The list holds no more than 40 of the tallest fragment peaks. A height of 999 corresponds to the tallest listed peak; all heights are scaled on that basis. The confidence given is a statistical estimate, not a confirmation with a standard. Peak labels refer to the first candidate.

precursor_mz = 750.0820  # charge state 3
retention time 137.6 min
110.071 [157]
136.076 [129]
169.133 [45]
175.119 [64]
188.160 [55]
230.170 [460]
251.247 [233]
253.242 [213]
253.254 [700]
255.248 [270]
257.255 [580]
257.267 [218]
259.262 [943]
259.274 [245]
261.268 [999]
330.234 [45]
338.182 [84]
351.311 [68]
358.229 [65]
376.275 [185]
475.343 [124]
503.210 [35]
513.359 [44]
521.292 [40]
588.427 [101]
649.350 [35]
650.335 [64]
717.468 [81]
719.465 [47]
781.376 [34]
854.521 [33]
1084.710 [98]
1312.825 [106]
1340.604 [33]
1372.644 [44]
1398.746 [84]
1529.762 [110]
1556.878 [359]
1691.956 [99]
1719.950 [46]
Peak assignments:
376.28,y1
475.34,y2
719.47,y4
358.23,b1
521.29,b2
650.34,b3
781.38,b4
1529.76,b8
330.23,a1
136.08,immonium Y
230.17,cleaved tag
Candidates:
- [TMT6plex]-QYEMEK[TMT6plex]FDLMVK[TMT6plex], very likely
Modifications: a TMT 6/10/11-plex tag on the N-terminus, a TMT 6/10/11-plex tag on K6 and a TMT 6/10/11-plex tag on K12; Formula: C94[13C]12H169N18[15N]3O27S2; Precursor error: -0.5 ppm; Bonds covered: 7 of 11; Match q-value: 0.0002; Observed mass: 2247.224 Da

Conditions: The sample is from Mytilus galloprovincialis. Conditions of this sample: material: oocytes; multiplexed conditions: seawater control, DMSO 1.5 M, ethylene glycol 1.5 M, each cryoprotectant with flash freezing or monitored slow freezing; fraction: 5. Enzyme used for proteolysis: trypsin. Measured on LTQ Orbitrap Elite.